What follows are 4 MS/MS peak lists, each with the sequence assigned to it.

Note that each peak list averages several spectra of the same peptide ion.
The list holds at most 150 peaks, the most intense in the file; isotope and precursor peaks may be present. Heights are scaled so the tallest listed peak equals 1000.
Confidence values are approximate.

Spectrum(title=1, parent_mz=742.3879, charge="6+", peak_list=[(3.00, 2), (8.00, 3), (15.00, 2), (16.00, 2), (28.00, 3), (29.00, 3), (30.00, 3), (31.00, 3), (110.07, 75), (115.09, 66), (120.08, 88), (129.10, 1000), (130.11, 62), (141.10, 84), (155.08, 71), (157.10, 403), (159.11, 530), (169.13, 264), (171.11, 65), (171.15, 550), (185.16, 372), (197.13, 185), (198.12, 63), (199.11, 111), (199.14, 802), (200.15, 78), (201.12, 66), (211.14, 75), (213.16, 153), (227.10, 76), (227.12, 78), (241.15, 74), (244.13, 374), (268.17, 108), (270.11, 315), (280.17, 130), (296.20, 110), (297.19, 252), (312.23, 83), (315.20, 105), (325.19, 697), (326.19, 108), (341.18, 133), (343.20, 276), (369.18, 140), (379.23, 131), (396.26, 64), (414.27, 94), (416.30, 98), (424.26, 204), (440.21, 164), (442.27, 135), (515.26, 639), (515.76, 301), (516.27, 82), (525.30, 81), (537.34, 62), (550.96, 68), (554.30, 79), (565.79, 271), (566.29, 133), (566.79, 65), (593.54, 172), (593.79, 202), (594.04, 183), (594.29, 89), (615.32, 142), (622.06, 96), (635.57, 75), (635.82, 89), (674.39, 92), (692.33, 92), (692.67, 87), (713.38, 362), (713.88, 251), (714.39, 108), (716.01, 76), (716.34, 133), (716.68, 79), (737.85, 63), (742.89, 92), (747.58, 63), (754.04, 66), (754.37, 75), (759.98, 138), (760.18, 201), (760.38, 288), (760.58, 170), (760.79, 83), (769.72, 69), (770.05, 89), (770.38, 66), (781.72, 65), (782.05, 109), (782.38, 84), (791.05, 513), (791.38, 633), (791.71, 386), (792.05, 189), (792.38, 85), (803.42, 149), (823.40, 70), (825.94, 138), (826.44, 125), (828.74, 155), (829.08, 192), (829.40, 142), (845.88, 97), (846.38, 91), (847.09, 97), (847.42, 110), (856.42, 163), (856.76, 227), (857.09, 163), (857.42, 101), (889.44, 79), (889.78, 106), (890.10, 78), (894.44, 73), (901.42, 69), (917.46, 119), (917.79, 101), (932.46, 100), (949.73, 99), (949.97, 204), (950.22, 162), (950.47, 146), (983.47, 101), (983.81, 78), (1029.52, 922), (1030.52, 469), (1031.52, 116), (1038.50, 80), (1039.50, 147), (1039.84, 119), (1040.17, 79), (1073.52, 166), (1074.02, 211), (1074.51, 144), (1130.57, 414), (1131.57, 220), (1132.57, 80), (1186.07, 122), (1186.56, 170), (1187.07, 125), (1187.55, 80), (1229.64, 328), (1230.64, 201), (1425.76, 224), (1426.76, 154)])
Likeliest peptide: GVSVVVLPGDVALKPAPEGATM[Oxidation]HWYHAPQPVVTPEEEELRK
Estimated confidence: 0.85
Alternative assignments: anything else (confidence 0.15)
Theoretical neutral mass: 4448.2839 Da
Bonds covered: 13 of 40
Order not fixed by the main ion series: G1-V2, V6-A27, P28-Q29, P30-V31, L39-K41
Fragment ions:
* 110.07 = immonium H
* 129.10 = a2
* 130.11 = a2 iso1
* 157.10 = b2
* 244.13 = b3
* 268.17 = int LPG
* 270.11 = int PGD
* 296.20 = int PVV
* 297.19 = int KPA
* 312.23 = int VVL
* 315.20 = a4
* 325.19 = b4-H2O
* 326.19 = b4-H2O iso1
* 343.20 = b4
* 369.18 = int PGDV
* 414.27 = a5
* 416.30 = y3
* 424.26 = b5-H2O
* 440.21 = int PGDVA
* 442.27 = b5
* 515.26 = y8²⁺
* 515.76 = y8²⁺ iso1
* 516.27 = y8²⁺ iso2
* 550.96 = y14³⁺
* 565.79 = y9²⁺
* 566.29 = y9²⁺ iso1
* 566.79 = y9²⁺ iso2
* 615.32 = y10²⁺
* 674.39 = y5
* 713.38 = y12²⁺
* 713.88 = y12²⁺ iso1
* 714.39 = y12²⁺ iso2
* 803.42 = y6
* 825.94 = y14²⁺
* 826.44 = y14²⁺ iso1
* 932.46 = y7
* 1029.52 = y8
* 1030.52 = y8 iso1
* 1031.52 = y8 iso2
* 1130.57 = y9
* 1131.57 = y9 iso1
* 1132.57 = y9 iso2
* 1229.64 = y10
* 1230.64 = y10 iso1
* 1425.76 = y12
* 1426.76 = y12 iso1

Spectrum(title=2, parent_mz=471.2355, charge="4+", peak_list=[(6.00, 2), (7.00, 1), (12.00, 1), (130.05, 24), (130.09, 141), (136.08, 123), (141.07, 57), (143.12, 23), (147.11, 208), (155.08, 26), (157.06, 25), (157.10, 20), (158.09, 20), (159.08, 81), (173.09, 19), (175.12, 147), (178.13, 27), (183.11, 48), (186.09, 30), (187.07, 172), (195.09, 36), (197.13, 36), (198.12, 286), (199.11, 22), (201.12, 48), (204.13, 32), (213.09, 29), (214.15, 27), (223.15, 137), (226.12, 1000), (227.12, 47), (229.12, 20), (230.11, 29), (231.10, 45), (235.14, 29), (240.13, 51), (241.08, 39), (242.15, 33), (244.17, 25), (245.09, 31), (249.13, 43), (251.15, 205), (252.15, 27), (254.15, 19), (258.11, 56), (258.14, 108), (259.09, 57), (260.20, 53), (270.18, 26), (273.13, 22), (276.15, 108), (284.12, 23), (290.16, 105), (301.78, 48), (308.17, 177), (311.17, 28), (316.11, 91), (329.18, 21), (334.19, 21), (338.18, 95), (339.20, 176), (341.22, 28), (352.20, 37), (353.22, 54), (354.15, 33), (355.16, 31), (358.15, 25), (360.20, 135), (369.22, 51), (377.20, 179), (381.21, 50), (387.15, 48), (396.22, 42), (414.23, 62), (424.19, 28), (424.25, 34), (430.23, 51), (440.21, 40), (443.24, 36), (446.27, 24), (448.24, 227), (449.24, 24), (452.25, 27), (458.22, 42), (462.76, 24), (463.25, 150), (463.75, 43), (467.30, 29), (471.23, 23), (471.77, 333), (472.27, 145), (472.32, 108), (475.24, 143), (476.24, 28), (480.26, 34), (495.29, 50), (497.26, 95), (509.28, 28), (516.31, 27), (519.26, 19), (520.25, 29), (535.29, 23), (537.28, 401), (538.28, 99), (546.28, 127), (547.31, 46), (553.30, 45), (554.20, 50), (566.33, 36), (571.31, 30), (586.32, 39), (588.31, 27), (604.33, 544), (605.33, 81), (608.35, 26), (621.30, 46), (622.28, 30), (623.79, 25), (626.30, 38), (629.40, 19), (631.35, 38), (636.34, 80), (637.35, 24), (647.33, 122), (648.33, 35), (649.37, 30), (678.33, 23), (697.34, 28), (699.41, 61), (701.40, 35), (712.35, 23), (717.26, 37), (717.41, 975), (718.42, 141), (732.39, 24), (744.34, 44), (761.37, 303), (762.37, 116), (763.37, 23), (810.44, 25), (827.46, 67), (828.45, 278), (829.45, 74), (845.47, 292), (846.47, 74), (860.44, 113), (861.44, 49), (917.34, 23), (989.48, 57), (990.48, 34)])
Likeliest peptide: HITQGVAGEEVNTAHYR
Estimated confidence: 0.99
Theoretical neutral mass: 1880.9129 Da
Bonds covered: 13 of 16
Order not fixed by the main ion series: H1-I2, A7-E9
Fragment ions:
* 136.08 = immonium Y
* 158.09 = y1-NH3
* 175.12 = y1
* 223.15 = a2
* 251.15 = b2
* 252.15 = b2 iso1
* 258.11 = int AGE
* 316.11 = int GEE
* 334.19 = b3-H2O
* 338.18 = y2
* 352.20 = b3
* 387.15 = int AGEE
* 424.19 = int NTAH
* 471.23 = precursor⁴⁺
* 475.24 = y3
* 476.24 = y3 iso1
* 480.26 = b4
* 509.28 = a5
* 519.26 = b5-H2O
* 520.25 = b5-NH3
* 537.28 = b5
* 538.28 = b5 iso1
* 546.28 = y4
* 608.35 = a6
* 623.79 = y11²⁺
* 636.34 = b6
* 637.35 = b6 iso1
* 647.33 = y5
* 648.33 = y5 iso1
* 744.34 = y6-NH3
* 761.37 = y6
* 762.37 = y6 iso1
* 763.37 = y6 iso2
* 860.44 = y7
* 861.44 = y7 iso1
* 989.48 = y8
* 990.48 = y8 iso1

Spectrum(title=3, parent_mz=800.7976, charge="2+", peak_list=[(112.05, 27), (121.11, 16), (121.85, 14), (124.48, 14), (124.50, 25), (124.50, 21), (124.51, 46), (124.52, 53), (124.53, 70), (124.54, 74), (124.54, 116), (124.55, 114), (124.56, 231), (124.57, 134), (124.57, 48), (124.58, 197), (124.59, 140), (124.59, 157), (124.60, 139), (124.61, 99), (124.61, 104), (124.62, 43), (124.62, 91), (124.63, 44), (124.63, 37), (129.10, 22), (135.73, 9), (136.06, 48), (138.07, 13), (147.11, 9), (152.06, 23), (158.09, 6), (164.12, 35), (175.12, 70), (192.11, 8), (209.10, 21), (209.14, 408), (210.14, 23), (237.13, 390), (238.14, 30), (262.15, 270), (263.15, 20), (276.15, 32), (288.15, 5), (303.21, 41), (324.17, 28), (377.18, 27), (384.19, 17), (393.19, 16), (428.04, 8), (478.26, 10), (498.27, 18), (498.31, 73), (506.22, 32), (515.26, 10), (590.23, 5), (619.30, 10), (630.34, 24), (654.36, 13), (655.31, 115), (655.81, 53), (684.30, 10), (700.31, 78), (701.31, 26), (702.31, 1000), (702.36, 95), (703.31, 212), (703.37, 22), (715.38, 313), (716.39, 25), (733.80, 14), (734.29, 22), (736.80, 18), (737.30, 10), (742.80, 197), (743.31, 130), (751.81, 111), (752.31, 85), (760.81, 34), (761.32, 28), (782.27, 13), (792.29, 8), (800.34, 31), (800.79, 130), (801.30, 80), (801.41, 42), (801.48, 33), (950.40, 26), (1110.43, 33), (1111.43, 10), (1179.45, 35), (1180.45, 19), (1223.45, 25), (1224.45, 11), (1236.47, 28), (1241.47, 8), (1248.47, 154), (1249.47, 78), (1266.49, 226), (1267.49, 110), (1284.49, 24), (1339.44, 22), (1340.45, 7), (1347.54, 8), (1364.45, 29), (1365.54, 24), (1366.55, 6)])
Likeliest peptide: HVSS[Phospho]C[Carbamidomethyl]GC[Carbamidomethyl]NIEDSR
Estimated confidence: 0.95
Theoretical neutral mass: 1599.5807 Da
Bonds covered: 9 of 12
Order not fixed by the main ion series: H1-V2, G6-N8
Fragment ions:
* 158.09 = y1-NH3
* 175.12 = y1
* 209.14 = a2
* 210.14 = a2 iso1
* 237.13 = b2
* 238.14 = b2 iso1
* 262.15 = y2
* 263.15 = y2 iso1
* 324.17 = b3
* 377.18 = y3
* 393.19 = b4-H3PO4
* 506.22 = y4
* 590.23 = y10-H3PO4²⁺
* 619.30 = y5
* 751.81 = precursor-H3PO4²⁺
* 752.31 = precursor-H3PO4²⁺ iso1
* 792.29 = precursor-NH3²⁺
* 800.79 = precursor²⁺
* 801.30 = precursor²⁺ iso1
* 950.40 = y8
* 1110.43 = y9
* 1111.43 = y9 iso1
* 1179.45 = y10-H3PO4
* 1180.45 = y10-H3PO4 iso1
* 1241.47 = b11-H3PO4
* 1266.49 = y11-H3PO4
* 1267.49 = y11-H3PO4 iso1
* 1339.44 = b11
* 1340.45 = b11 iso1
* 1364.45 = y11
* 1365.54 = y12-H3PO4
* 1366.55 = y12-H3PO4 iso1

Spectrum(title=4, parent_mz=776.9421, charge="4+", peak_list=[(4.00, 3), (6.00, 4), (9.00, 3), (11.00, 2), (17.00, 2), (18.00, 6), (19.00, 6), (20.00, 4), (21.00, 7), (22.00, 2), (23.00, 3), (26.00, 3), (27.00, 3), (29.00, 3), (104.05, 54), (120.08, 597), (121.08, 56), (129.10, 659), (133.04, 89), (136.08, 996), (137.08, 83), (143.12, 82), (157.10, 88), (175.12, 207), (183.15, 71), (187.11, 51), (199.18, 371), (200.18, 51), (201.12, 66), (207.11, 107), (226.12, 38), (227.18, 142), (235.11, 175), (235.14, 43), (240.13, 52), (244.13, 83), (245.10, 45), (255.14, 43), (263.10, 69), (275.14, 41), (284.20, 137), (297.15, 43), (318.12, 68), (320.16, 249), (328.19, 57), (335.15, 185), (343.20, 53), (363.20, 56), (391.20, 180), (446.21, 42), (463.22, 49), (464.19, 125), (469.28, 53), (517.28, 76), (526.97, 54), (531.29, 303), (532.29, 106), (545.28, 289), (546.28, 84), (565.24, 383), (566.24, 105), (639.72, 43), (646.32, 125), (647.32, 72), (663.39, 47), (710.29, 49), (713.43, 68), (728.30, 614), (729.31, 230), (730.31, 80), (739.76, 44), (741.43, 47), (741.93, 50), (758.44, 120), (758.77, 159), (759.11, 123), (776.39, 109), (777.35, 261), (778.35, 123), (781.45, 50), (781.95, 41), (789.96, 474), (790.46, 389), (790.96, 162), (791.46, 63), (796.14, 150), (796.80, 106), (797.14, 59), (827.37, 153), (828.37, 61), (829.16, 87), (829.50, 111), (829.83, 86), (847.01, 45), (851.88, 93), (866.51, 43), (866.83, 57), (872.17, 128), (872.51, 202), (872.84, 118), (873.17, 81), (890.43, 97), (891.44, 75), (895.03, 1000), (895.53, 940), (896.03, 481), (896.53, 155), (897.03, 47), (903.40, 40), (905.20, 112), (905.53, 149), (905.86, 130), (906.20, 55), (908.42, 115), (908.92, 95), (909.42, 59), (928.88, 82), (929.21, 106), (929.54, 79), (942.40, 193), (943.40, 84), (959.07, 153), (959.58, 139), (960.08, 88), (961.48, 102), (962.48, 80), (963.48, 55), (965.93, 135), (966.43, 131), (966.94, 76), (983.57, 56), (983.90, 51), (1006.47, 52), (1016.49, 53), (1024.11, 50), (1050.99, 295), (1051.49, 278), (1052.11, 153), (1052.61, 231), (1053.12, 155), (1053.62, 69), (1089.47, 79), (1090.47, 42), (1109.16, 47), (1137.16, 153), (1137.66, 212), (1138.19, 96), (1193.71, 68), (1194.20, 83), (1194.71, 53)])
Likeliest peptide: GVYAVEVLGLGEKPLPGVAN[Deamidated]IGTRPTVAGIR
Estimated confidence: 0.90
Theoretical neutral mass: 3103.7394 Da
Bonds covered: 11 of 30
Order not fixed by the main ion series: G1-V2, V5-G9, E12-P14, L15-P16, G17-I21, G22-R24, P25-I30
Fragment ions:
* 129.10 = a2
* 136.08 = immonium Y
* 137.08 = immonium Y iso1
* 157.10 = b2
* 175.12 = y1
* 284.20 = int LGL
* 320.16 = b3
* 328.19 = y3-NH3
* 343.20 = y10³⁺
* 363.20 = a4
* 391.20 = b4
* 463.22 = int YAVE
* 713.43 = y7
* 739.76 = y22³⁺
* 741.93 = y15²⁺
* 781.45 = y16-H2O²⁺
* 781.95 = y16-H2O²⁺ iso1
* 847.01 = y17²⁺
* 983.57 = y29³⁺
* 983.90 = y29³⁺ iso1
* 1024.11 = y20²⁺
* 1052.61 = y21²⁺
* 1053.12 = y21²⁺ iso1
* 1053.62 = y21²⁺ iso2
* 1109.16 = y22²⁺

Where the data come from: Derived from Escherichia coli. Frag. method: HCD.